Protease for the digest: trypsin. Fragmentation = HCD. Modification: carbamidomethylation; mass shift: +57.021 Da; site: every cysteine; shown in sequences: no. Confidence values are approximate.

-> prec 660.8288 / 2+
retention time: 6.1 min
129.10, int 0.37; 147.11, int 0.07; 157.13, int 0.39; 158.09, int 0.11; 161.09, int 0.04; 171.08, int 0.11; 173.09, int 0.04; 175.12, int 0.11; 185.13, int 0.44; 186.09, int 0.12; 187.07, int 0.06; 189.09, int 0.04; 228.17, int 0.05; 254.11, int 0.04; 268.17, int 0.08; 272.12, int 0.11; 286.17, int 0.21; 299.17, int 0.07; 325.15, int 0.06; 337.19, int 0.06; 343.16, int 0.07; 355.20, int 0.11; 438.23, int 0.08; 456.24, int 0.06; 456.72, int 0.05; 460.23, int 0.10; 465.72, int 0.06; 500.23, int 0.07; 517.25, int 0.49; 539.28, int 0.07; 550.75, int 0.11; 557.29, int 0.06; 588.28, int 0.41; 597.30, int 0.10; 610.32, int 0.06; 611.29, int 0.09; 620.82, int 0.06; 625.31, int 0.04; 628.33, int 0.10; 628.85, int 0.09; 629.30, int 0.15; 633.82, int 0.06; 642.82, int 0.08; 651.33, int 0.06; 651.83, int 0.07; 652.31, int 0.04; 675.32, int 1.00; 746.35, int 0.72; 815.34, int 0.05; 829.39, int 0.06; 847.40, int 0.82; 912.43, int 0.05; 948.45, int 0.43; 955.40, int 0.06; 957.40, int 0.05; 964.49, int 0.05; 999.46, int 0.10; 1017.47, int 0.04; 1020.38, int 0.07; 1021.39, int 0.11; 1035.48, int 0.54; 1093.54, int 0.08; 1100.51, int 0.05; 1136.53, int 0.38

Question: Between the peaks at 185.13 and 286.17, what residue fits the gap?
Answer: The residue matching the gap of 101.04 is threonine (T), residue mass 101.05.

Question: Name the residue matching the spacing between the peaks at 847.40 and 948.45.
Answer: Difference 101.05, in line with threonine (T) (residue mass 101.05).

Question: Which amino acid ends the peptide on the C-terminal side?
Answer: R, arginine.

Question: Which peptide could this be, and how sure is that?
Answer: ALTSTTASAGGNNR, confident, 99%

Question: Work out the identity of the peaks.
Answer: {"175.12": "y_1", "460.23": "y_4", "517.25": "y_5", "588.28": "y_6", "675.32": "y_7", "746.35": "y_8", "847.40": "y_9", "948.45": "y_10", "1035.48": "y_11", "1136.53": "y_12", "625.31": "y_13++", "185.13": "b_2", "286.17": "b_3", "158.09": "y_1-NH3", "829.39": "y_9-H2O", "465.72": "y_10-H2O++", "1017.47": "y_11-H2O", "268.17": "b_3-H2O", "355.20": "b_4-H2O", "456.24": "b_5-H2O", "557.29": "b_6-H2O", "628.33": "b_7-H2O", "157.13": "a_2", "651.83": "p-H2O++", "652.31": "p-NH3++", "161.09": "TS-CO internal", "171.08": "TS-H2O internal", "173.09": "TA internal", "186.09": "AGG internal", "189.09": "TS internal"}

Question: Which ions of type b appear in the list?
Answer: b2 and b3.